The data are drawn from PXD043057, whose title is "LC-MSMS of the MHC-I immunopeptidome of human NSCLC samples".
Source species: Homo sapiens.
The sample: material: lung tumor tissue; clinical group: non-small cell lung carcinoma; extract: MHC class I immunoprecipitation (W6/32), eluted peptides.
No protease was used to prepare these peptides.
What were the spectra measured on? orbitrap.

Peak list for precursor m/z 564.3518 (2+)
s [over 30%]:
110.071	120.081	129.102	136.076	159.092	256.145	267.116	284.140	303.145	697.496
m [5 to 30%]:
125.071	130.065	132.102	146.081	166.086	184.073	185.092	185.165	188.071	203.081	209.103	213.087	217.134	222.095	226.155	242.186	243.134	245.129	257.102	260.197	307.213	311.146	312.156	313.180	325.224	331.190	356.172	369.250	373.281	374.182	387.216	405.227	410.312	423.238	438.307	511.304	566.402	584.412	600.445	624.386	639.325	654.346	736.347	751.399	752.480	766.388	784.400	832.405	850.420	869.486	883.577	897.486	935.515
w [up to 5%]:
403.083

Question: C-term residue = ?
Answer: Leucine or isoleucine [L/I].

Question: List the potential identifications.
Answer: FPWPKVLKI
Match probability: 99%

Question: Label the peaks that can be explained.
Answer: 120.081 is imm(F), 132.102 is y1, 159.092 is imm(W), 217.134 is a2, 242.186 is y2-18, 245.129 is b2, 260.197 is y2, 325.224 is internal-PKV, 373.281 is y3, 438.307 is internal-PKVL, 511.304 is internal-WPKV, 566.402 is internal-PKVLK, 600.445 is y5, 639.325 is b5-17, 697.496 is y6, 883.577 is y7

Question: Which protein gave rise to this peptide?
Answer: Protein 4.1 (EPB41, P11171), residues 432 to 440.

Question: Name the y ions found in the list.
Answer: y1, y2, y3, y5, y6 and y7.

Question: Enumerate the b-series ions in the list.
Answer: b2.